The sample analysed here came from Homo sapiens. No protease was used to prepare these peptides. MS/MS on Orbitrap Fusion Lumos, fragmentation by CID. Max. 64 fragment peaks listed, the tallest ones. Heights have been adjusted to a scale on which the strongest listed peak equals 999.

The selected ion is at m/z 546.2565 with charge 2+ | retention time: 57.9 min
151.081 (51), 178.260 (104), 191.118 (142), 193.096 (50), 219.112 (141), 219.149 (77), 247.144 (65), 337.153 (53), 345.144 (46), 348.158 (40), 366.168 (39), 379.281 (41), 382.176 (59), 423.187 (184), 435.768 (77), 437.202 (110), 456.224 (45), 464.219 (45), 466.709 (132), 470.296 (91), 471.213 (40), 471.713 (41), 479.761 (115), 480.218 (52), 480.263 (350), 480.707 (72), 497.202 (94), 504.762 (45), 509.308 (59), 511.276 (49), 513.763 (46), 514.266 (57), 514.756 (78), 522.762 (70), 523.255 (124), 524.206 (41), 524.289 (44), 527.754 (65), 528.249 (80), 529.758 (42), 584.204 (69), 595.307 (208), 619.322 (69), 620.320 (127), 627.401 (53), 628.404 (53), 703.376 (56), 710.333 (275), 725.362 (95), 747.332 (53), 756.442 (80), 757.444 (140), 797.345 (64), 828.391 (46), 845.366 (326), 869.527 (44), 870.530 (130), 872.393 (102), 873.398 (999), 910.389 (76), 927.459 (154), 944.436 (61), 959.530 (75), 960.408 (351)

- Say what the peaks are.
  595.31 [y5]; 710.33 [y6 +D]; 873.40 [y7 +Y]; 437.20 [y7²⁺]; 944.44 [y8 +A]; 219.11 [b2 +FA]; 382.18 [b3 +Y]; 497.20 [b4 +D]; 797.35 [b7 +GKD]; 960.41 [b8 +Y]; 480.71 [b8²⁺]; 191.12 [a2]

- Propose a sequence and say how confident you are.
  1. FAYDGKDYL - 99%

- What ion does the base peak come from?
  The ion observed at m/z 873.398 is y7. It represents the last 7 residues (YDGKDYL), charge 1+.

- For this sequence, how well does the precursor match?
  Calculation gives m/z 546.2558, hence an error of +1.2 ppm.